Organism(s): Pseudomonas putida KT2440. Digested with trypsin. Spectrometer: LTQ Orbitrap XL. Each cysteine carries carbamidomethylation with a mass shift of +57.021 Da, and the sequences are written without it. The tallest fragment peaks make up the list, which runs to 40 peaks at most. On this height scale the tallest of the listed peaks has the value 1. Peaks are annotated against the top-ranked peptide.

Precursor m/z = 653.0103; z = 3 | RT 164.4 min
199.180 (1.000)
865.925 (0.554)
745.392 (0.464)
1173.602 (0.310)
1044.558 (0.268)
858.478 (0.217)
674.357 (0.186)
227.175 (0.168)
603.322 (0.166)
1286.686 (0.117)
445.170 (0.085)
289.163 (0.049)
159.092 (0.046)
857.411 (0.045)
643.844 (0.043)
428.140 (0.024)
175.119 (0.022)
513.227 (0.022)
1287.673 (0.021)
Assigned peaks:
m/z 175.12: y(1) +R
m/z 289.16: y(2) +N
m/z 603.32: y(5) +GKE
m/z 674.36: y(6) +A
m/z 745.39: y(7) +A
m/z 858.48: y(8) +I
m/z 1044.56: y(9) +W
m/z 1173.60: y(10) +E
m/z 1286.69: y(11) +I
m/z 643.84: y(11)(2+)
m/z 865.93: y(16)(2+)
m/z 227.18: b(2) +LI
m/z 857.41: y(16)-NH3(2+)
m/z 199.18: a(2)
m/z 159.09: immonium W
Sequence: LIGSDNAIEWIAAGKENR [high, 99%]
Modified residues: none; Calculated mass: 1956.0065 Da; Matched intensity: 96%; Cleavages seen: 10 of 17; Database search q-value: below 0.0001